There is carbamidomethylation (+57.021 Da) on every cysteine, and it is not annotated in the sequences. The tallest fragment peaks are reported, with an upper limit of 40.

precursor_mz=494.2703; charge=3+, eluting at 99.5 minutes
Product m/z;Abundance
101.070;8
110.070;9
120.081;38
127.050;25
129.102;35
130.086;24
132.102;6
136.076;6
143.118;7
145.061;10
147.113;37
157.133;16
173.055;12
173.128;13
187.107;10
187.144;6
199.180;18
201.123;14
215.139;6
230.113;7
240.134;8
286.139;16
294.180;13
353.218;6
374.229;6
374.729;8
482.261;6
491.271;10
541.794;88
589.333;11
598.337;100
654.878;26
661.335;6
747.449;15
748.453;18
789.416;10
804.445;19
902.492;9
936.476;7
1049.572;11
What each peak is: 120.08 imm(F), 129.10 y1-H2O, 130.09 y1-NH3, 145.06 a2, 147.11 y1, 173.06 b2, 187.14 internal IT-CO, 215.14 internal IT, 286.14 b3, 294.18 y2, 482.26 y4, 491.27 y8++, 541.79 y9++, 589.33 y10-H2O++, 598.34 y10++, 654.88 y11++
Possible sequences:
#1 GDIITIRTESTFK (99%)
Modified residues: none | Molecular formula: C65H109N17O22 | Calculated monoisotopic mass: 1479.7933 Da | Precursor mass error: -2.9 ppm | Bonds covered: 7 of 12 | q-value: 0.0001 | From protein: Myelin P2 protein (PMP2, P02689) | Order taken from the database: G1-D2, I6-E9, S10-T11

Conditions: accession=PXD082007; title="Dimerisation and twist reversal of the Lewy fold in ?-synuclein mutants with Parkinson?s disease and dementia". This sample is of Homo sapiens origin. For digestion, trypsin was used. MS/MS fragmentation: HCD.